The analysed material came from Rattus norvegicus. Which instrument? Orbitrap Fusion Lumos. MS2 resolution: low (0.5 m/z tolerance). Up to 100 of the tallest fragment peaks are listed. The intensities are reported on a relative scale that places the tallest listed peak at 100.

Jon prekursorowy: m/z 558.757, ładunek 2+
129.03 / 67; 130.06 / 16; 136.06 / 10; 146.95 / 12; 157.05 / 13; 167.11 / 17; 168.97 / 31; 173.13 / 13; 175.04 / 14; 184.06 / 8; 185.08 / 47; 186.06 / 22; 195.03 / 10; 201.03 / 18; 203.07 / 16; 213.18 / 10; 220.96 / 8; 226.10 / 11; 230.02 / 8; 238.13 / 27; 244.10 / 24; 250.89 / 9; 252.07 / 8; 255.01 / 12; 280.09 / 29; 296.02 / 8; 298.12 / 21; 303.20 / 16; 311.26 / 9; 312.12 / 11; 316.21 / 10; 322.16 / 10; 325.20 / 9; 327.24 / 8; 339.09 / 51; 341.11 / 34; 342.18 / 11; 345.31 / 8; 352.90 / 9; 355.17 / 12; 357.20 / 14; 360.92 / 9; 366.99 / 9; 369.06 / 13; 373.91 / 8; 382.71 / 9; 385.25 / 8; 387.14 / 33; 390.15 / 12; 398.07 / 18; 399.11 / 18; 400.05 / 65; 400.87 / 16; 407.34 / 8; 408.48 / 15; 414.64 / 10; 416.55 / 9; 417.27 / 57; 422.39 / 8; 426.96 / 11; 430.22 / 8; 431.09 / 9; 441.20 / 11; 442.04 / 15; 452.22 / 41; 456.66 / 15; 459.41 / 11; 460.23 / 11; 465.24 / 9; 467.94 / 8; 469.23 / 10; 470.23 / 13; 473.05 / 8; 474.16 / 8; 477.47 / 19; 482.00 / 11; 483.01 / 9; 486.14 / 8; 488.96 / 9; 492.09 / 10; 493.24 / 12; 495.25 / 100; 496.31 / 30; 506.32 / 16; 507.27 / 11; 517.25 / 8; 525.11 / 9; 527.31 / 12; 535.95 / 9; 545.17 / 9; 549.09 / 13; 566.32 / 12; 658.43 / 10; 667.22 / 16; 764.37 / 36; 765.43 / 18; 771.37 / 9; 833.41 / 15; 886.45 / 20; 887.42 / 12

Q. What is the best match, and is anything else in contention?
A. GQS[Phospho]PTAPGPPK
Confidence: 0.99

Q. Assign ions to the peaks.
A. 244.10 y2, 341.11 y3, 495.25 y5, 566.32 y6, 667.22 y7, 764.37 y8, 186.06 b2, 129.03 y1-H2O, 226.10 y2-H2O, 833.41 y9-H3PO4, 417.27 y9-H3PO4(2+), 168.97 b2-NH3, 255.01 b3-H3PO4, 496.31 y5 isotope, 765.43 y8 isotope

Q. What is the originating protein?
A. Microtubule-associated protein 6 (Map6, Q63560), residues 679 to 689.